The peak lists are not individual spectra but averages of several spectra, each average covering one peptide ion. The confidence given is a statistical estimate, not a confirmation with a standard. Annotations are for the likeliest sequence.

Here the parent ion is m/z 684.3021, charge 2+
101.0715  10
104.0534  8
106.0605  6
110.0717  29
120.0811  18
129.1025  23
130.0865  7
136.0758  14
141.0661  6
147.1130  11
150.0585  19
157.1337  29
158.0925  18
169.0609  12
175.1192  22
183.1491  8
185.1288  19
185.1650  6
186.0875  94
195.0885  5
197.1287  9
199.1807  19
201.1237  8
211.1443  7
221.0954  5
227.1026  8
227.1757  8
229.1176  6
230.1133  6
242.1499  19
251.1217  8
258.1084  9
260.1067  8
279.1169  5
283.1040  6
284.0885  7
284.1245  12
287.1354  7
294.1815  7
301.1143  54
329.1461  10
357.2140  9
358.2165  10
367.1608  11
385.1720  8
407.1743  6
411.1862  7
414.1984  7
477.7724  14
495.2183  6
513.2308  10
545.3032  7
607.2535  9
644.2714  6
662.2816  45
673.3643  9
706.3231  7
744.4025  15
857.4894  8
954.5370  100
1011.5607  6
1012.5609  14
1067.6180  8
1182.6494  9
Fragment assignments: 150.0585 (y1 +M) | 221.0954 (y2 +A) | 662.2816 (y7) | 279.1169 (b2 +FM) | 407.1743 (b3 +Q) | 607.2535 (b5 +EA) | 706.3231 (b6 +V) | 260.1067 (y3-H2O) | 644.2714 (y7-H2O) | 251.1217 (a2) | 101.0715 (Imm-Q) | 104.0534 (Imm-M) | 120.0811 (Imm-F)
Match: FMQEAVPEGTGAM [probable, 90%]
Modified residues: none | Molecular formula: C58H90N14O20S2 | Organism: Escherichia coli | Order taken from the database: F1-M2, E4-A5, P7-G11

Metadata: The analysed material came from Escherichia coli. Fragmentation by HCD.